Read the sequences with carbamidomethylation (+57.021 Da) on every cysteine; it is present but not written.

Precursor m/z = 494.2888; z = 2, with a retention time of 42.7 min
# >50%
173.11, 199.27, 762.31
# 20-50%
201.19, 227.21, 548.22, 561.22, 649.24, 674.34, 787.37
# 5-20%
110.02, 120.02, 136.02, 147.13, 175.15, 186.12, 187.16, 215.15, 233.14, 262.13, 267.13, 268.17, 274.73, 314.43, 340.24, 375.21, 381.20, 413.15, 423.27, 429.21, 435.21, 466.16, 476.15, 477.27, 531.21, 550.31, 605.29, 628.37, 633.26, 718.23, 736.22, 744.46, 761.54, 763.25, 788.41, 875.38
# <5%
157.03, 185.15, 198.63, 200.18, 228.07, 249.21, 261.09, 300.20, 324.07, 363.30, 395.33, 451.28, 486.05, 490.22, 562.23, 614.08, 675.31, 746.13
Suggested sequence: SLLLADLDK (0.99)
PTMs: none
Molecular formula: C44H78N10O15
Precursor error: -1.8 ppm
Matched intensity: 26%
Bonds covered: 7 of 8
Protein match: Adenomatous polyposis coli protein (APC, P25054)
Residues: 142-150
Taxon: Homo sapiens
Precursor neutral mass: 986.563 Da
Order taken from the database: S1-L2
Peak assignments: 147.13: y1+; 262.13: y2+; 375.21: y3+; 490.22: y4+; 561.22: y5+; 674.34: y6+; 787.37: y7+; 201.19: b2+; 314.43: b3+; 173.11: a2+; 562.23: y5+ isotope; 675.31: y6+ isotope; 788.41: y7+ isotope

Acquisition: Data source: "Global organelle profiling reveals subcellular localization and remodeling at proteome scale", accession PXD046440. Species in the dataset: Homo sapiens and Human coronavirus OC43. The study maps the subcellular location of human proteins by immuno-capture of organelles and subcellular structures from HEK293 cells carrying CRISPR-introduced endogenous tags, followed by mass spectrometry. It also profiles how protein localization changes after infection with coronavirus OC43. A centrifugation-based nuclear/organelle/cytosol fractionation complements the immunoprecipitations. Recorded for this sample: strain: HEK293; material: cells. Proteins were proteolysed with trypsin. Data were collected with HCD fragmentation on Orbitrap Fusion Lumos. Fragment m/z values are accurate only to about 0.5.